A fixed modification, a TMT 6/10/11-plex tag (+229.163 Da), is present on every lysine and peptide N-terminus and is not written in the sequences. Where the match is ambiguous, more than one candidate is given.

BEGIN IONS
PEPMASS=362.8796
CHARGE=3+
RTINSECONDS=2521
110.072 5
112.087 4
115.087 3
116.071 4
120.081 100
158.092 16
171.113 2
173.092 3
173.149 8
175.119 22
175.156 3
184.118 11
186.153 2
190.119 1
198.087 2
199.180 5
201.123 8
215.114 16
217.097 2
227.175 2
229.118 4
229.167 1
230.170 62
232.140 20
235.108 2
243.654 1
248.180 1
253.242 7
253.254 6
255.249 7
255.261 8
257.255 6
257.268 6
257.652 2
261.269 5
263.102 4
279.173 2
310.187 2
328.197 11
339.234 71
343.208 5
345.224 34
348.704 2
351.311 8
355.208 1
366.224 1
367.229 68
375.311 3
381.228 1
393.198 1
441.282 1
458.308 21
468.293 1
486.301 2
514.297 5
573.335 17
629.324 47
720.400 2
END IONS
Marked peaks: [(110.072, "imm H"), (112.087, "imm R-17"), (120.081, "imm F"), (158.092, "y1-17"), (171.113, "int. LG"), (175.119, "y1"), (184.118, "b1^2+"), (199.180, "int. IL-28"), (201.123, "int. DI-28"), (215.114, "y2-17"), (227.175, "int. IL"), (229.118, "int. DI"), (230.170, "whole tag"), (232.140, "y2"), (235.108, "int. FD-28"), (257.652, "b2^2+"), (263.102, "int. FD"), (328.197, "y3-17"), (339.234, "a1"), (345.224, "y3"), (367.229, "b1"), (441.282, "y4-17"), (458.308, "y4"), (486.301, "a2"), (514.297, "b2"), (573.335, "y5"), (629.324, "b3"), (720.400, "y6")]
Matches:
* HFDILGR 99%
Formula: C47[13C]4H80N13[15N]O12; Mass error: -1.4 ppm; Matched intensity: 84%; Bond coverage: 6 of 6; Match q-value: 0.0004; Precursor neutral mass: 1085.617 Da

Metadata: Biological source: Lathyrus oleraceus subsp. oleraceus. Recorded for this sample: material: seed protein isolate. Cleavage enzyme: trypsin. For these measurements the instrument was Q Exactive.